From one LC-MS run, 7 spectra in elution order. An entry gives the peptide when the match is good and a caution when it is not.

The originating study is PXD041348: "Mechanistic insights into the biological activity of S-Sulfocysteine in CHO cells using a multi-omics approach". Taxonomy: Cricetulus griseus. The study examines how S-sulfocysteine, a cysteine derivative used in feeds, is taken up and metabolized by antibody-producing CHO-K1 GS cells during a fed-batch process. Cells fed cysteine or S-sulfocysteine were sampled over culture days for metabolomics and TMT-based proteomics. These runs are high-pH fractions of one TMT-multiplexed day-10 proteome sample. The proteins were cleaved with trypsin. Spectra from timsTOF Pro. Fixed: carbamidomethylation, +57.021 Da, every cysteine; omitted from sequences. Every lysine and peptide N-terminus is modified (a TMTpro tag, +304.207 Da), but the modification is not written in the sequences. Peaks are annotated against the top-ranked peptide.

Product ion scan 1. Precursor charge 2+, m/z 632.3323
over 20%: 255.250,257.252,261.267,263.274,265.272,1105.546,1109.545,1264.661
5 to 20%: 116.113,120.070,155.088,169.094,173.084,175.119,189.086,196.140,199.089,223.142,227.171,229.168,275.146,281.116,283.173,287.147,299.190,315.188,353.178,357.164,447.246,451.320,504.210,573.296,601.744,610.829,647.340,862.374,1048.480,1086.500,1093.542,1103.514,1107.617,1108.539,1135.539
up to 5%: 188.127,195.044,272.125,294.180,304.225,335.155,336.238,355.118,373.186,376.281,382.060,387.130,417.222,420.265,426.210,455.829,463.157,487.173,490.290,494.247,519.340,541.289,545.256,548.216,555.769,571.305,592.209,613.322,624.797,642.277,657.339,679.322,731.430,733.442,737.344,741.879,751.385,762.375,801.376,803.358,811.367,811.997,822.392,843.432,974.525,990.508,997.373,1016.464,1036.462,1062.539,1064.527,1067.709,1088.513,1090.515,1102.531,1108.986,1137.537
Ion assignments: none made
Putative peptide: unidentified

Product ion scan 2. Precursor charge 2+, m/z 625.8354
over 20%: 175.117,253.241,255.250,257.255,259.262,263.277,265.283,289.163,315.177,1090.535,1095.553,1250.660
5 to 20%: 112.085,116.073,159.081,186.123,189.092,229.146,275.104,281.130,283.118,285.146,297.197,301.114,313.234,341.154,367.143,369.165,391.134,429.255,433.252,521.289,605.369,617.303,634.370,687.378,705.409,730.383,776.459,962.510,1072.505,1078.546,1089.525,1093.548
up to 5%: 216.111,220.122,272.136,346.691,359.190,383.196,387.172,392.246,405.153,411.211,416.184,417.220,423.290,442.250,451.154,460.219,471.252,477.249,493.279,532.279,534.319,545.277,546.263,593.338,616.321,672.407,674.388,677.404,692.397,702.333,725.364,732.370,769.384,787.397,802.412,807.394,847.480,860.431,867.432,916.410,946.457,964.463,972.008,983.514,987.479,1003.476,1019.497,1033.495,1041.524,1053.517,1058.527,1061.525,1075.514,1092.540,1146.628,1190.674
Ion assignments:
175.117  y1
272.136  y2-NH3
289.163  y2
392.246  b1
521.289  b2
546.263  y5
617.303  y6
634.370  b3
705.409  b4
730.383  y7
776.459  b5
847.480  b6
962.510  b7
1058.527  b8-H2O
1250.660  precursor
Putative peptide: SELAAADNR 90%
Calculated monoisotopic mass: 1249.6587 Da; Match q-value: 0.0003; Specificity: one end was not made by the enzyme

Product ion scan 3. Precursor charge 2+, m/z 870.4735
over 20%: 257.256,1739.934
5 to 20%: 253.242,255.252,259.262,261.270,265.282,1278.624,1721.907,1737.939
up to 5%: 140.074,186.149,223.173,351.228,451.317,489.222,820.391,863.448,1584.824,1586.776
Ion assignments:
451.317  y1
1739.934  precursor
Putative peptide: AEGNNEELQK 60%; else anything else 40%

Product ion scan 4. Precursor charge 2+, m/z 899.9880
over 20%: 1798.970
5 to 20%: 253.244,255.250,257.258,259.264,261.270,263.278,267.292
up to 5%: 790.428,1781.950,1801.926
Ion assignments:
790.428  b4
1798.970  precursor
Putative peptide: EQEVSDNELK 60%; else anything else 40%

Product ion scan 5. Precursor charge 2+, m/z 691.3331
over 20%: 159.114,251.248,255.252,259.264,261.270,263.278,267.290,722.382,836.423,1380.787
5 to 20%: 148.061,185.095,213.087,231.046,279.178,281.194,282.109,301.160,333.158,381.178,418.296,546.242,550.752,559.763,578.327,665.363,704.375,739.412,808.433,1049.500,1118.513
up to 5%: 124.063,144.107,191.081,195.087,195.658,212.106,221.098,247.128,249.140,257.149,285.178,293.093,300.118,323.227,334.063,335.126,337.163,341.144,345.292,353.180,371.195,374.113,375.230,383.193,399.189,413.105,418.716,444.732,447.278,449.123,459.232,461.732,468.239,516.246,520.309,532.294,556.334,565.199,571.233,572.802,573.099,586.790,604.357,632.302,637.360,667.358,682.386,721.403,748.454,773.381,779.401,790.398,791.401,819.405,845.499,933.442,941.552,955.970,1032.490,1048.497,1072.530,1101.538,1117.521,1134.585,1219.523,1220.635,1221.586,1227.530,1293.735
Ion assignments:
148.061  y1
247.128  y2
282.109  internal-PDS-H2O
300.118  internal-PDS
399.189  internal-PDSV
418.296  b1
546.242  y5
578.327  b2
637.360  a3
665.363  b3
704.375  b4-H2O
722.382  b4
808.433  a5
819.405  b5-NH3
836.423  b5
1048.497  b7
1049.500  b7 isotope
1117.521  b8-H2O
1118.513  b8-NH3
Putative peptide: LCSGNPDSVE 99%
Calculated monoisotopic mass: 1380.6516 Da; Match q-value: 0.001; Specificity: one end was not made by the enzyme

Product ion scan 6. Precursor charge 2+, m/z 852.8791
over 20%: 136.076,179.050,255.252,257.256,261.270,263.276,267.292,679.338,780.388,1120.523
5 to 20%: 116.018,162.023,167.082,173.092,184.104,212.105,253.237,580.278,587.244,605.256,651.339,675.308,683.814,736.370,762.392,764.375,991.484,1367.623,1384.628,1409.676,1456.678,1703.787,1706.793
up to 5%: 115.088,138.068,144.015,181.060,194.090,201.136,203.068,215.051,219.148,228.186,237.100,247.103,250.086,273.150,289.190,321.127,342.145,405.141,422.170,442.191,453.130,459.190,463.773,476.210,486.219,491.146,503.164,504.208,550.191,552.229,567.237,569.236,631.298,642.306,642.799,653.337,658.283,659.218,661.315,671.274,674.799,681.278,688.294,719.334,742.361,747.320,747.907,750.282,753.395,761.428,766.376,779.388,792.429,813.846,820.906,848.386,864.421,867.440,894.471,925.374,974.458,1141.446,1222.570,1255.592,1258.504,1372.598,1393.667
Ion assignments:
136.076  immonium Y
173.092  internal-TA
179.050  y1
212.105  internal-PN
250.086  y2
321.127  y3
422.170  y4
442.191  internal-TPNE
504.208  internal-PNEY
580.278  b2
605.256  internal-PNEYT
651.339  a3
679.338  b3
762.392  b4-H2O
780.388  b4
925.374  y8
974.458  b6-NH3
991.484  b6
1120.523  b7
1367.623  b9-NH3
1384.628  b9
Putative peptide: DCVTPNEYTAAC 99%
Calculated monoisotopic mass: 1703.7456 Da; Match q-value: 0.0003; Taxon: Cricetulus griseus; Specificity: one end was not made by the enzyme

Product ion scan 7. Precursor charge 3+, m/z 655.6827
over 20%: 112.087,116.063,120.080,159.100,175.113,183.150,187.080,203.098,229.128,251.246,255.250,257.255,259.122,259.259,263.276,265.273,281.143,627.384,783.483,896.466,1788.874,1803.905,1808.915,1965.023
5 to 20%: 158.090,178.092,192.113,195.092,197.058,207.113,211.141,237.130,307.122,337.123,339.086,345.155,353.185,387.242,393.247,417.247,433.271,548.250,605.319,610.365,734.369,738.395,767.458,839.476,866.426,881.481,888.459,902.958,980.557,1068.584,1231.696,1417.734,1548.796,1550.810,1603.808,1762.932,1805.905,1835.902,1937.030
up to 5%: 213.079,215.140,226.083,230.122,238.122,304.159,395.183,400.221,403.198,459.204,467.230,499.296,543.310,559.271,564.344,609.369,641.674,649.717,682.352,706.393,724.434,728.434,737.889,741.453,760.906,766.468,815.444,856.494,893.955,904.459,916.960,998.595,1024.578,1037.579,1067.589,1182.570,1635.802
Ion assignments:
112.087  immonium R-NH3
120.080  immonium F
158.090  y1-NH3
304.159  y2
400.221  y3-NH3
417.247  y3
499.296  y8 2+
605.319  b4
609.369  y5-H2O
610.365  y5-NH3
627.384  y5
734.369  b5
737.889  y13 2+
766.468  y6-NH3
783.483  y6
881.481  y7-NH3
980.557  y8-NH3
1067.589  y9-NH3
1182.570  b9
1231.696  y10
1417.734  y12
1548.796  b12
1603.808  y14
Putative peptide: GEGGEFSVDRPIIER 99%
Calculated monoisotopic mass: 1964.0288 Da; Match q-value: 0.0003